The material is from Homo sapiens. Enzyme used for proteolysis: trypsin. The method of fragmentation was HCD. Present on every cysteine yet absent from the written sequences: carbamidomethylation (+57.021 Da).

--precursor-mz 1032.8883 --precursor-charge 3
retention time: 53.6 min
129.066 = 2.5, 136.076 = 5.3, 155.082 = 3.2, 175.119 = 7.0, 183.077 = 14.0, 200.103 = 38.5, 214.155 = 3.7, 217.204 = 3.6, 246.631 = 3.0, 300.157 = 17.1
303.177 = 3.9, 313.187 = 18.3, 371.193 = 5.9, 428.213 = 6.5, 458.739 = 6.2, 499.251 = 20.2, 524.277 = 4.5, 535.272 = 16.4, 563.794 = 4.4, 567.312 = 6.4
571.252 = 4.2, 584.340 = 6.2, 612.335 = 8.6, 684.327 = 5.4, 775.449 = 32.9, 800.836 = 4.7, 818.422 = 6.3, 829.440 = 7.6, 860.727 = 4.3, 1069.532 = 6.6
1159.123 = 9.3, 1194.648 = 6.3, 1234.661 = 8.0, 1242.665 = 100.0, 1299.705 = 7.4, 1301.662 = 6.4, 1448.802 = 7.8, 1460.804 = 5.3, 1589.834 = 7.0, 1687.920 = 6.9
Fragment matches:
175.119 → y1 +R
303.177 → y2 +Q
775.449 → y6
1687.920 → y14
1242.665 → y23++
200.103 → b2 +AQ
313.187 → b3 +I
499.251 → b5 +AD
612.335 → b6 +L
183.077 → b2-NH3
584.340 → a6
129.066 → int AG
300.157 → int IAD
428.213 → int QIAD
136.076 → immonium Y
Leading candidate: AQIADLPAGSSGNILVELDEAQKPYLVQR via the M+1 peak
How sure: probable
Theoretical neutral mass: 3094.6299 Da
Intensity explained: 65%
Source protein: TATA-binding protein-associated factor 172 (BTAF1, O14981)
Location: 996-1024
Species: Homo sapiens
Order taken from the database: A1-Q2, A4-D5, P7-L15, V16-K23, P24-V27